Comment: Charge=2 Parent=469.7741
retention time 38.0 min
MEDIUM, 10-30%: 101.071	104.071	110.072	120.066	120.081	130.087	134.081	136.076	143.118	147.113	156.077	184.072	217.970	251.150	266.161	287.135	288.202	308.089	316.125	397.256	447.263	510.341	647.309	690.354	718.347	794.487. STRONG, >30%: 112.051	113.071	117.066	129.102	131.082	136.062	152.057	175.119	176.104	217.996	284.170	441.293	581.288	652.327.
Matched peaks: 147.113 (y1 +K); 284.170 (y2 +H); 397.256 (y3 +L); 510.341 (y4 +L); 794.487 (y7 +GNI); 316.125 (b3 +[Carbamidomethyl]-SGN); 129.102 (y1-H2O); 130.087 (y1-NH3); 266.161 (y2-H2O); 184.072 (b2-H2O); 117.066 (a1); 110.072 (imm H)
Proposed sequence: [Carbamidomethyl]-SGNILLHK
P(correct): 75%
Measured neutral mass: 937.534 Da

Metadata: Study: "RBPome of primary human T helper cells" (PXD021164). Species of origin: Homo sapiens. Experimental condition: material: CD4+ T helper cells (TH0 culture); treatment: UV crosslinking; extract: oligo-dT RNA interactome capture eluate, RNase treated. The peptides result from digestion with trypsin. The mass spectrometer used was Q Exactive HF, with HCD as the fragmentation method.